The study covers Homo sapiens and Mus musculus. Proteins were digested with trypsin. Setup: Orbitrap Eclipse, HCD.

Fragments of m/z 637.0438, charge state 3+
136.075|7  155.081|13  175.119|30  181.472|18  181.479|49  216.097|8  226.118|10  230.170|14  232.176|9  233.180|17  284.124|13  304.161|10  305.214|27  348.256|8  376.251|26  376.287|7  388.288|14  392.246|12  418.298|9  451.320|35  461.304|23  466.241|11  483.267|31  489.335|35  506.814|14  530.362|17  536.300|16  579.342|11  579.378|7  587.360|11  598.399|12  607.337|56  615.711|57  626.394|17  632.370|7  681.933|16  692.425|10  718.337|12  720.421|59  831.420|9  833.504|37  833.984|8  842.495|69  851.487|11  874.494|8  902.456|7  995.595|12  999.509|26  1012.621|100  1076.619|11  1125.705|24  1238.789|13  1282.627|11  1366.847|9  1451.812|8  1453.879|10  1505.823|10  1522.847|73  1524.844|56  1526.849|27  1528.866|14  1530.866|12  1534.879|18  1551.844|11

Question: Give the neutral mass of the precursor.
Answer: Computed: 1908.110 Da. Method: (m/z − 1.00728) × 3.

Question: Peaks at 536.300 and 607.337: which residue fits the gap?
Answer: For a gap of 71.037, the match is alanine (A), with residue mass 71.037.

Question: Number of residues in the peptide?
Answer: Peptide length = 12 residues.

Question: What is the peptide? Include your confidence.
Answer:
* [TMTpro]-SSGALLPK[TMTpro]PQM[Oxidation]R 99%

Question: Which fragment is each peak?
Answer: 175.119 (y(1)), 305.214 (tag ion), 392.246 (b(1)), 483.267 (y(4)-CH4SO), 536.300 (b(3)), 579.342 (a(4)), 607.337 (b(4)), 615.711 (precursor-CH4SO+++), 681.933 (b(8)++), 692.425 (a(5)), 720.421 (b(5)), 833.504 (b(6)), 1012.621 (y(6)-CH4SO), 1076.619 (y(6)), 1125.705 (y(7)-CH4SO), 1238.789 (y(8)-CH4SO), 1366.847 (y(10)-CH4SO), 1453.879 (y(11)-CH4SO)

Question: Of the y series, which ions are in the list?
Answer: y1 and y6.

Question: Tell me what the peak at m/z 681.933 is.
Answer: m/z 681.933, ion b(8)++, the first 8 residues (SSGALLPK), charge 2+.

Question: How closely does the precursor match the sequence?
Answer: Calculated m/z: 637.0443; error: -0.9 ppm.

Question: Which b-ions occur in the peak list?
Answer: b1, b3, b4, b5, b6 and b8.